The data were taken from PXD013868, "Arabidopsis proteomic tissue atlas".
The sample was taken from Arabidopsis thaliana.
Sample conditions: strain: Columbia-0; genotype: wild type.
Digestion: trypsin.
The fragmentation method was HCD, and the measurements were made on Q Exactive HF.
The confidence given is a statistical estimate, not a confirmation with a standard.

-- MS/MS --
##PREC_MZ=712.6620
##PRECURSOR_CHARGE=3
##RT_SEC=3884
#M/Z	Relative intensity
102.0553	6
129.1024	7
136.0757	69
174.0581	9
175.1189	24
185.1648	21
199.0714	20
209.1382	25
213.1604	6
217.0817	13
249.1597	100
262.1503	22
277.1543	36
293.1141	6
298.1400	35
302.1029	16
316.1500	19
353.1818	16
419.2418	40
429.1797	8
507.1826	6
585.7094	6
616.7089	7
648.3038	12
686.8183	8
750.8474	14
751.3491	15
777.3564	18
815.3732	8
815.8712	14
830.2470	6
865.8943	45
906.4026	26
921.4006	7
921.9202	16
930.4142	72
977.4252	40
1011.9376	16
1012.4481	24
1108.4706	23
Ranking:
1. LYETEQSSFRPEAMYER (90%)
Elemental formula: C93H138N24O32S | Theoretical neutral mass: 2134.9630 Da | Explained intensity: 57% | Backbone bonds with an ion: 7 of 16 | Measured neutral mass: 2134.964 Da
Fragment annotation: 102.0553: imm(E); 136.0757: imm(Y); 175.1189: y1; 249.1597: a2; 277.1543: b2; 293.1141: int(YE); 298.1400: int(PEA); 429.1797: int(PEAM); 686.8183: y11^2+; 750.8474: y12^2+; 751.3491: y12^2+ 13C; 815.3732: y13^2+; 815.8712: y13^2+ 13C; 865.8943: y14^2+; 930.4142: y15^2+; 1011.9376: y16^2+; 1012.4481: y16^2+ 13C
Apparently also in the isolation window: ESVMAEENDPFR/2 at m/z 712.31, with 217.0817: b2; 316.1500: b3; 419.2418: y3; 777.3564: y6; 977.4252: y8; 1108.4706: y9